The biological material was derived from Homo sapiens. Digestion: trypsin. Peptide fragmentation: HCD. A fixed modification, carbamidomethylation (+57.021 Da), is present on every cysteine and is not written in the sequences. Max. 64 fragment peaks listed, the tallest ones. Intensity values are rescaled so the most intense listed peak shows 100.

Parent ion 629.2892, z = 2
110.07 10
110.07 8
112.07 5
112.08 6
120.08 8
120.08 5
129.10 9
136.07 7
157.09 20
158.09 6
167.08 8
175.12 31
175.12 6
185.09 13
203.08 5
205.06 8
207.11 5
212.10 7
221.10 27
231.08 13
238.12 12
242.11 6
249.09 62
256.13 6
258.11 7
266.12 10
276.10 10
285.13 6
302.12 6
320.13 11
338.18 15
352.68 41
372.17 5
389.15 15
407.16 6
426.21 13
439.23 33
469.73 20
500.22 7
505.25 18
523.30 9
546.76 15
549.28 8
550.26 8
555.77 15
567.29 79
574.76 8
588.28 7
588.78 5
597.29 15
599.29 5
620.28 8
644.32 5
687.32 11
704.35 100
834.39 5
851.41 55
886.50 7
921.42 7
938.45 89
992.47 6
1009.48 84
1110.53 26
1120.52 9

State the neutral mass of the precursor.
The neutral mass is 1256.564 Da, from (m/z − 1.00728) × 2.

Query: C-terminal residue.
R (arginine).

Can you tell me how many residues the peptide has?
10 residues.

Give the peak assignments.
y1 = 175.12; y2 = 338.18; y3 = 439.23; y4 = 567.29; y5 = 704.35; y5++ = 352.68; y6 = 851.41; y6++ = 426.21; y7 = 938.45; y7++ = 469.73; y8 = 1009.48; y8++ = 505.25; y9 = 1110.53; y9++ = 555.77; b2 = 249.09; b3 = 320.13; b4 = 407.16; y1-NH3 = 158.09; y4-H2O = 549.28; y4-NH3 = 550.26; y5-NH3 = 687.32; y6-NH3 = 834.39; y7-NH3 = 921.42; y9-H2O++ = 546.76; b2-CH4SO = 185.09; b2-H2O = 231.08; b3-CH4SO = 256.13; b3-H2O = 302.12; b4-H2O = 389.15; a2 = 221.10; precursor-CH4SO++ = 597.29; precursor-H2O++ = 620.28; internal HQ = 266.12; internal FH = 285.13; internal SFH = 372.17; internal SFHQ = 500.22; Imm-H = 110.07; Imm-F = 120.08; Imm-Y = 136.07

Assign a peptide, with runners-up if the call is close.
{"M(ox)TASFHQTYR": 0.99}

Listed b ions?
b2, b3 and b4.